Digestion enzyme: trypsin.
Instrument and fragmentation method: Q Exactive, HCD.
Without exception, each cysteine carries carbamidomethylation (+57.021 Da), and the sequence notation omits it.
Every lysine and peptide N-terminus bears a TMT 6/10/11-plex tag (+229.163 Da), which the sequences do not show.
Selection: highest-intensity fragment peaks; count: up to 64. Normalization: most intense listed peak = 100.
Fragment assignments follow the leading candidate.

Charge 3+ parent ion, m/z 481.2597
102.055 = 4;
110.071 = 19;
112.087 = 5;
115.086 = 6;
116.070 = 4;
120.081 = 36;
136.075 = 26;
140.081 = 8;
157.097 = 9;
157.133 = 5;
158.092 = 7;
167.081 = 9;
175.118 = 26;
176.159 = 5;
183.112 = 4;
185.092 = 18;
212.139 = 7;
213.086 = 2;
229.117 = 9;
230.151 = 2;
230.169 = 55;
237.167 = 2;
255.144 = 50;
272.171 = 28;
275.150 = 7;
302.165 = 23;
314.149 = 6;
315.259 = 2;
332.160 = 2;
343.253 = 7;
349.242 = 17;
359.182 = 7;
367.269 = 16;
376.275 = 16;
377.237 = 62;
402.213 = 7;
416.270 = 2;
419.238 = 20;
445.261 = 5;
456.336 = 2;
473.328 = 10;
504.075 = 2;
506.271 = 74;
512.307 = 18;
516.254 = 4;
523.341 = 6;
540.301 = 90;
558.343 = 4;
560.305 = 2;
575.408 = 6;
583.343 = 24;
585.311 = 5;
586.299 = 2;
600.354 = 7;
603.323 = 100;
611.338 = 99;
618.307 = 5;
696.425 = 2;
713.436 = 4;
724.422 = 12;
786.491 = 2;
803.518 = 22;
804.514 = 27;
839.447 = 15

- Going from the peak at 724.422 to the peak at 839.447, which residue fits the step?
  The interval measures 115.025 and matches aspartate (D), residue mass 115.027.

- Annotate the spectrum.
    175.118 y1
  272.171 y2
  419.238 y3
  506.271 y4
  603.323 y5
  302.165 y5++
  377.237 b1
  540.301 b2
  611.338 b3
  724.422 b4
  839.447 b5
  158.092 y1-NH3
  255.144 y2-NH3
  402.213 y3-NH3
  585.311 y5-H2O
  586.299 y5-NH3
  349.242 a1
  512.307 a2
  583.343 a3
  696.425 a4
  157.097 internal PS-CO
  167.081 internal PS-H2O
  185.092 internal PS
  213.086 internal DP
  229.117 internal LD
  314.149 internal PSF-H2O
  332.160 internal PSF
  112.087 imm R-NH3
  120.081 imm F
  136.075 imm Y
  230.169 tag ion

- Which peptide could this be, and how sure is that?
  #1 FYALDPSFPR [99%]